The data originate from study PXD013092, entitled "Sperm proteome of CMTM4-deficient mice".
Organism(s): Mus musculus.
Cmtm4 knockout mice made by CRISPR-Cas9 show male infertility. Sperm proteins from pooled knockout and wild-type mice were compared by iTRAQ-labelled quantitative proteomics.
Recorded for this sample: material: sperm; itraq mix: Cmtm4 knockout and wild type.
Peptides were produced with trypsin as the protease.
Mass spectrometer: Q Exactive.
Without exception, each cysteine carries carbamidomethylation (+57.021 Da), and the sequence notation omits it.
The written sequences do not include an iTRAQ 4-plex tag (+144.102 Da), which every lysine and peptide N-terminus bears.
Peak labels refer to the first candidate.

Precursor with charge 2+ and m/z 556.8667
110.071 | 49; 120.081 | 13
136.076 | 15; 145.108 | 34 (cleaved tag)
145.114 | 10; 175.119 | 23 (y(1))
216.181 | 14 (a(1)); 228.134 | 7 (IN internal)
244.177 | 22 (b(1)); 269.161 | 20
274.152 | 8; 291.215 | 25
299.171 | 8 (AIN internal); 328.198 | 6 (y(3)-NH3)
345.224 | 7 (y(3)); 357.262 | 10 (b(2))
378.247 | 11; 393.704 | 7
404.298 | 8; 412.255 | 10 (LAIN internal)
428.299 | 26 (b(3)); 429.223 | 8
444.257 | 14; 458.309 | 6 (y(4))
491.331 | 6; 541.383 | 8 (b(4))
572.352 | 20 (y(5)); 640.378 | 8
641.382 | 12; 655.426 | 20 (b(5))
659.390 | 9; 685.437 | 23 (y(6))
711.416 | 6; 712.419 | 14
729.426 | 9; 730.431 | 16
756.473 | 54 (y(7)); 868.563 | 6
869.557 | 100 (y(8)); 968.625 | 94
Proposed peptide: VLAINILGR
Confidence: confident
Monoisotopic mass: 1111.7199 Da | Intensity explained: 52% | Protein: AP-1 complex subunit gamma-1 (Ap1g1, P22892) | Organism: Mus musculus | Precursor neutral mass: 1111.719 Da | Order not shown by the fragments: L7-G8